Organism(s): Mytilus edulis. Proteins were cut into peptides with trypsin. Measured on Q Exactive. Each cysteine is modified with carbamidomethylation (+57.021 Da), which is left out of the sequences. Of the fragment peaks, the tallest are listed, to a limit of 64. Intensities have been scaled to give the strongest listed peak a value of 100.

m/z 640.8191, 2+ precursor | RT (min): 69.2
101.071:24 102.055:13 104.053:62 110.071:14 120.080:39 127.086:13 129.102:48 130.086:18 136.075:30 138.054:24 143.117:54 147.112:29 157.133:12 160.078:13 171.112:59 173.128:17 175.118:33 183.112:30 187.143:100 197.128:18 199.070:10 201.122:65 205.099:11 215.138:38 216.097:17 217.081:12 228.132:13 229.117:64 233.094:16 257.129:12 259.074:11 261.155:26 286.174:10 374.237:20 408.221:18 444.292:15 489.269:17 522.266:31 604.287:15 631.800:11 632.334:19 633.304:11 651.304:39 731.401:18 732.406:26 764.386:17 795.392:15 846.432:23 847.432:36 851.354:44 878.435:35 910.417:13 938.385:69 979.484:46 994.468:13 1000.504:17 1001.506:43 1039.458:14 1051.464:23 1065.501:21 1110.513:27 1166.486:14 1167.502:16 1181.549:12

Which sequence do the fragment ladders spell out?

The precursor ion (m/z 640.8191, charge 2+) has a neutral mass of 1279.624 Da.

Reading from the C-terminal end, the y series starts at water plus a proton (19.018):
y1 147.112: +128.094 = K
y2 261.155: +114.043 = N
y3 408.221: +147.066 = F
y4 522.266: +114.045 = N
y5 651.304: +129.038 = E
y6 764.386: +113.082 = L/I
y7 878.435: +114.049 = N
y8 979.484: +101.049 = T
y9 1110.513: +131.029 = M
y10 1181.549: +71.036 = A
From: last y ion; to: whole peptide (MH+); difference: 99.08 = V

Peptide matched to the spectrum: VAMTNIENFNK, computed mass 1279.623 Da. Note that the steps do not separate L from I.

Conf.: 0.99
Annotation: 102.055 -> imm E | 104.053 -> imm M | 120.080 -> imm F | 129.102 -> y1-H2O | 130.086 -> y1-NH3 | 143.117 -> a2 | 147.112 -> y1 | 171.112 -> b2 | 261.155 -> y2 | 408.221 -> y3 | 522.266 -> y4 | 633.304 -> y5-H2O | 651.304 -> y5 | 764.386 -> y6 | 878.435 -> y7 | 979.484 -> y8 | 1110.513 -> y9 | 1181.549 -> y10